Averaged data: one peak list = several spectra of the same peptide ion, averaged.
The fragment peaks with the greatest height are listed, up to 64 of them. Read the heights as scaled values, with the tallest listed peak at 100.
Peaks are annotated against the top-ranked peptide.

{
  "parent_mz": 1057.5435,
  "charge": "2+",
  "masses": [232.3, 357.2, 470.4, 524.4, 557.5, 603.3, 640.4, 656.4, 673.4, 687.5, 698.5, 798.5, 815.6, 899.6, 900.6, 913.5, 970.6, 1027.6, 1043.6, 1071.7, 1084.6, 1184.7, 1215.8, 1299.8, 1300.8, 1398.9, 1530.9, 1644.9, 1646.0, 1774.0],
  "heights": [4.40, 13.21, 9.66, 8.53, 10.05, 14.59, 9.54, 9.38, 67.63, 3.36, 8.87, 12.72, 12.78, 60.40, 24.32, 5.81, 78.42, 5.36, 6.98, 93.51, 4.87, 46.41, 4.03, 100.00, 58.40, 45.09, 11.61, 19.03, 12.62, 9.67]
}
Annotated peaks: {"y2 +GR": 232.3, "y7": 673.4, "y9 +LL": 899.6, "y10 +A": 970.6, "y11 +T": 1071.7, "y12 +L": 1184.7, "y13 +D": 1299.8, "y14 +V": 1398.9, "y16 +DM": 1644.9, "y17 +E": 1774.0, "b4": 470.4, "b7 +DMV": 815.6, "b9 +DL": 1043.6, "b11 +TA": 1215.8, "y7-NH3": 656.4, "b6-H2O": 698.5, "b7-NH3": 798.5, "b8-NH3": 913.5, "a5": 557.5, "y9 isotope": 900.6, "y13 isotope": 1300.8, "y16 isotope": 1646.0}
Peptide call: LNIEDMVDLTALLDPATGGR (high)
Modifications: none
Chemical formula: C90H152N24O32S
Monoisotopic mass: 2113.0725 Da
Intensity explained: 91%
Backbone bonds with an ion: 10 of 19
Order not fixed by the main ion series: L1-I3, D5-M6, D14-G18, G19-R20

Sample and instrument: The material is from Zea mays. How were the ions fragmented? By HCD. Fragment m/z values are accurate only to about 0.5.